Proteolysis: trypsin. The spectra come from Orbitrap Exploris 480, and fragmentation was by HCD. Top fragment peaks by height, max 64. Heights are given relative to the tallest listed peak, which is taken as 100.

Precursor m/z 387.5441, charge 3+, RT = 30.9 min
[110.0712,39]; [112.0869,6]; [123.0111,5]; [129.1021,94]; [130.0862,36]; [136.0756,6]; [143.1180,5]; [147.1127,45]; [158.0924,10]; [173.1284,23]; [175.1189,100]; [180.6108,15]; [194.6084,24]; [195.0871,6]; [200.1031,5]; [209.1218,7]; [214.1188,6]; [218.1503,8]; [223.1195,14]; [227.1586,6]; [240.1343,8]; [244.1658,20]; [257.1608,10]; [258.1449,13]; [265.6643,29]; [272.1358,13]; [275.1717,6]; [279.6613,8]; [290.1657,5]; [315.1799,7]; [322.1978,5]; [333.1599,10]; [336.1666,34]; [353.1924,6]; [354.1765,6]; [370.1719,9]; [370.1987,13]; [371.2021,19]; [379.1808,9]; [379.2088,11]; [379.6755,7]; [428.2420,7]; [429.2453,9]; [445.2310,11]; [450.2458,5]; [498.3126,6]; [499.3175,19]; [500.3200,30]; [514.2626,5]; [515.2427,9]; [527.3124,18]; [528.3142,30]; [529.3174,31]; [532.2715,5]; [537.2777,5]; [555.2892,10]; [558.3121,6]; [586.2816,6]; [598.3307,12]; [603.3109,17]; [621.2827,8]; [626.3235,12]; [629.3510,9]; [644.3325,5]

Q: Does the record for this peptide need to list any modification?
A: Negative.

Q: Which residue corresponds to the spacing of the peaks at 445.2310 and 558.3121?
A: gap=113.0811; residue=leucine or isoleucine (L/I); residue mass=113.0841

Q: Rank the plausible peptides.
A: HIHGLAQEQK [99%]

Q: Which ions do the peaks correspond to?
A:
147.1127  y1
275.1717  y2
532.2715  y4
603.3109  y5
194.6084  b3²⁺
445.2310  b4
223.1195  b4²⁺
558.3121  b5
279.6613  b5²⁺
629.3510  b6
315.1799  b6²⁺
379.2088  b7²⁺
129.1021  y1-H2O
130.0862  y1-NH3
257.1608  y2-H2O
258.1449  y2-NH3
514.2626  y4-H2O
515.2427  y4-NH3
586.2816  y5-NH3
370.1987  b3-H2O
110.0712  immonium H

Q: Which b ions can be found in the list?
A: b3, b4, b5, b6 and b7.